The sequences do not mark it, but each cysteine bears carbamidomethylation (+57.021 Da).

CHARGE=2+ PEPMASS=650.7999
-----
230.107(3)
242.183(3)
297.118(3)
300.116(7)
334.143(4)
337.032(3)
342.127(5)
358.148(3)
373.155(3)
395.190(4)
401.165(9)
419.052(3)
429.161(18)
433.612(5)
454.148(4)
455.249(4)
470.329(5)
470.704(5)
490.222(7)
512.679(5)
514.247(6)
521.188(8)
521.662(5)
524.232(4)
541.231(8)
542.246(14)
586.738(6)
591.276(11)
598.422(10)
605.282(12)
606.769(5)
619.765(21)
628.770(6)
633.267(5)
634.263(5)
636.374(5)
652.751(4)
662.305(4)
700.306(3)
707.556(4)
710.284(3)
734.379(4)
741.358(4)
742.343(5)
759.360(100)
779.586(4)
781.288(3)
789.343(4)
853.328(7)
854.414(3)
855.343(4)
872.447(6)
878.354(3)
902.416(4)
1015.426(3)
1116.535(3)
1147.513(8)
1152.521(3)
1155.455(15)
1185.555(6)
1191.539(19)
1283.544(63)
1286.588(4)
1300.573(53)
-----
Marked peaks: 490.222 is y6, 591.276 is y7, 662.305 is y8, 759.360 is y9, 872.447 is y10, 1116.535 is y12, 300.116 is b3, 429.161 is b4, 542.246 is b5, 741.358 is y9-H2O, 742.343 is y9-NH3, 524.232 is b5-H2O, 401.165 is a4, 514.247 is a5, 342.127 is int PDE
Candidate: SPDELPATGGDGGK, probability 0.99
Modifications: none
Molecular formula: C53H85N15O23
Share of listed intensity explained: 35%
Cleavages seen: 7 of 13
Protein match: Protein diaphanous homolog 1 (Diaph1, O08808)
Species: Mus musculus
Neutral mass: 1299.585 Da
Order not fixed by the main ion series: S1-P2, G9-K14

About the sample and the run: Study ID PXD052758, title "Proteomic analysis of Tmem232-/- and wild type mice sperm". Origin (species): Mus musculus. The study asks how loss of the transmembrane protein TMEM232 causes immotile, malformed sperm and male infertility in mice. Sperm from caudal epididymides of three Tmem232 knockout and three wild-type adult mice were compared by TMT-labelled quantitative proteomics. Recorded for this sample: material: sperm from caudal epididymis; time: 8 weeks old; multiplexed genotypes: Tmem232 knockout and wild type. The peptides come from proteins digested with trypsin. Run on timsTOF Pro. Fragment m/z values are singly charged equivalents where a charge could be assigned, and as recorded otherwise.